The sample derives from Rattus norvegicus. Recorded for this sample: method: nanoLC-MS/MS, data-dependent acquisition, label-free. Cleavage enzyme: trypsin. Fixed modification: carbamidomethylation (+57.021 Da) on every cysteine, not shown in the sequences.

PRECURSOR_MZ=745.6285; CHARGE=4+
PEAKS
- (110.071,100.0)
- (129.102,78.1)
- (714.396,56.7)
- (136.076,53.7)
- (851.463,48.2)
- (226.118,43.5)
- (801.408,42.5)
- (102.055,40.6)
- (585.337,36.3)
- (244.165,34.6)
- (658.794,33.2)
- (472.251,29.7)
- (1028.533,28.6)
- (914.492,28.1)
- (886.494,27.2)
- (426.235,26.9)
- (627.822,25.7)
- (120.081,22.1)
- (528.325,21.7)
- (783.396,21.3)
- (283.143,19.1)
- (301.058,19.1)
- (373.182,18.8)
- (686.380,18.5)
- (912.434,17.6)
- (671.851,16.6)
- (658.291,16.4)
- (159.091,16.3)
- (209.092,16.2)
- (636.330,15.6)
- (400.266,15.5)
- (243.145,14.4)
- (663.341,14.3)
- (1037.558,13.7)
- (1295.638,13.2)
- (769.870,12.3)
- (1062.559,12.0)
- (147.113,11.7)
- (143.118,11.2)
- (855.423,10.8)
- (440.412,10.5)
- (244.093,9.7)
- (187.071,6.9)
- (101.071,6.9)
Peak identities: 147.113 y1 +K, 244.165 y2 +P, 400.266 y3 +R, 528.325 y4 +Q, 851.463 y6 +HW, 426.235 y6²⁺, 1037.558 y8 +SV, 1295.638 y10 +EE, 769.870 y12²⁺ +NE, 912.434 y15²⁺ +DAV, 373.182 b3 +RSE, 472.251 b4 +V, 585.337 b5 +L, 801.408 b7 +ES, 914.492 b8 +L, 1028.533 b9 +N, 636.330 b11²⁺ +KD, 671.851 b12²⁺ +A, 129.102 y1-H2O, 783.396 b7-H2O, 627.822 b11-NH3²⁺, 663.341 b12-NH3²⁺, 886.494 a8, 187.071 DA internal, 243.145 NK internal, 244.093 NE internal, 101.071 immonium Q, 102.055 immonium E, 110.071 immonium H, 159.091 immonium W
Putative peptide: RSEVLESLNKDAVNEEESVHWQRPK (firm)
Elemental formula: C127H203N39O44
Calculated mass: 2978.4846 Da
Precursor mass error: +0.1 ppm
Matched intensity: 70%
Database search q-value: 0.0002
Neutral mass: 2978.485 Da
Residues whose order the peaks leave open: R1-E3, E6-S7, N14-E15, S18-V19, H20-W21